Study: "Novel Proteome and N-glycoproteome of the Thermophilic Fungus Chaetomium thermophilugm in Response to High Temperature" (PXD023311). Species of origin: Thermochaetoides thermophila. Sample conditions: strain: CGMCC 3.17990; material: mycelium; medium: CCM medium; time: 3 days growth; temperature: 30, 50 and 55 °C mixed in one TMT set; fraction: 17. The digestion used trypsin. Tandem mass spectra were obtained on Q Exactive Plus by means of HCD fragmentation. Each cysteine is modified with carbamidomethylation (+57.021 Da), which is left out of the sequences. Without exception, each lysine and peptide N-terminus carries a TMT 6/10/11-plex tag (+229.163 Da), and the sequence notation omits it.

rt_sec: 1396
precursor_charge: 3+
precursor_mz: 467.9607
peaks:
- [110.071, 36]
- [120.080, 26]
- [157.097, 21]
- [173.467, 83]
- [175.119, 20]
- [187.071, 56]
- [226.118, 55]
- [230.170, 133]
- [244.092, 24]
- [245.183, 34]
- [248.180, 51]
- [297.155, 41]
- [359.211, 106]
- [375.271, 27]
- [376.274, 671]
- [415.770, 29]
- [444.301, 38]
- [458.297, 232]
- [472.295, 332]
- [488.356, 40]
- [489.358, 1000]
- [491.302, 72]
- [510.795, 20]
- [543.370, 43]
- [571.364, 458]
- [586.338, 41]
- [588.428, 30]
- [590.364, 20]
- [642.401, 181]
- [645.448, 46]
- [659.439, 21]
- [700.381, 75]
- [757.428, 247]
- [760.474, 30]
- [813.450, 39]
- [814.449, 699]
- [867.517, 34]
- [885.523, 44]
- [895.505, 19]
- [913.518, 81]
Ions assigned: 376.27: y(1) | 489.36: y(2) | 245.18: y(2)^2 | 588.43: y(3) | 645.45: y(4) | 760.47: y(5) | 359.21: b(1) | 472.30: b(2) | 571.36: b(3) | 642.40: b(4) | 757.43: b(5) | 814.45: b(6) | 913.52: b(7) | 895.51: b(7)-H2O | 444.30: a(2) | 543.37: a(3) | 885.52: a(7) | 157.10: internal GV | 187.07: internal AD | 244.09: internal ADG | 230.17: cleaved tag
Best hit: ELVADGVLK
Posterior probability: 99%
Modifications: only the fixed ones | Molecular formula: C58[13C]8H114N12[15N]2O18 | Calculated monoisotopic mass: 1400.8645 Da | Precursor error: -3.0 ppm | Matched intensity: 82% | Bond coverage: 8 of 8 | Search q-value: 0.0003 | From protein: Putative dynein intermediate chain protein (CTHT_0056990, G0SCF1) | Location: 194-202 | Order taken from the database: none